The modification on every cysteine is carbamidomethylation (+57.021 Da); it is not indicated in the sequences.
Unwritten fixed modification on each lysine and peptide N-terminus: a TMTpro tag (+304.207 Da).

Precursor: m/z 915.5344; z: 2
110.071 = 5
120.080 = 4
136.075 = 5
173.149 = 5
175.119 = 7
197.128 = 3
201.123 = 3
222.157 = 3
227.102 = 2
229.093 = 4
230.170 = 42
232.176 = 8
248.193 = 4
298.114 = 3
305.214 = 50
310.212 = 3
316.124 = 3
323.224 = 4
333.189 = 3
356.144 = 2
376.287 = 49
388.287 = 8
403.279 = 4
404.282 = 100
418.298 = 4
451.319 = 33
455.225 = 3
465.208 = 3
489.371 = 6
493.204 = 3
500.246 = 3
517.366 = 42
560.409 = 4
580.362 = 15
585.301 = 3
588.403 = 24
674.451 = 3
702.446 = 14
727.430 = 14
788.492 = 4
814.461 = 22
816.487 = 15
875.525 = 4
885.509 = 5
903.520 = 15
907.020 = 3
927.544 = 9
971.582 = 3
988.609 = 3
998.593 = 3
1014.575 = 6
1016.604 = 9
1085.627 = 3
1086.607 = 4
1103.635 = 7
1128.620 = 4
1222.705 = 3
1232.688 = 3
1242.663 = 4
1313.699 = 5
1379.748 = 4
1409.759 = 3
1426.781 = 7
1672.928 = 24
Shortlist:
1. VLANNSLSFEK	99%
Formula: C70[13C]14H138N16[15N]4O24
Mass error: -0.1 ppm
Cleavages seen: 10 of 10
Residues the ladder does not order: none
Peak annotations:
120.080 → imm F
201.123 → SL internal
229.093 → NN internal
298.114 → NNS-H2O internal
305.214 → whole tag
316.124 → NNS internal
376.287 → a1
404.282 → b1
451.319 → y1
489.371 → a2
517.366 → b2
560.409 → a3
580.362 → y2
588.403 → b3
674.451 → a4
702.446 → b4
727.430 → y3
788.492 → a5
814.461 → y4
816.487 → b5
875.525 → a6
885.509 → b6-H2O
903.520 → b6
907.020 → p-NH3^2+
927.544 → y5
988.609 → a7
998.593 → b7-H2O
1014.575 → y6
1016.604 → b7
1085.627 → b8-H2O
1086.607 → b8-NH3
1103.635 → b8
1128.620 → y7
1232.688 → b9-H2O
1242.663 → y8
1313.699 → y9
1379.748 → b10
1409.759 → y10-NH3
1426.781 → y10

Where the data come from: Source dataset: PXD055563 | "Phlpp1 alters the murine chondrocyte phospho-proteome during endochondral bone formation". Origin (species): Mus musculus. Conditions of this sample: material: chondrocytes; extract: total protein (unenriched); fraction: 02. The protein sample was treated with trypsin for digestion. Mass spectrometer used: Orbitrap Fusion Lumos.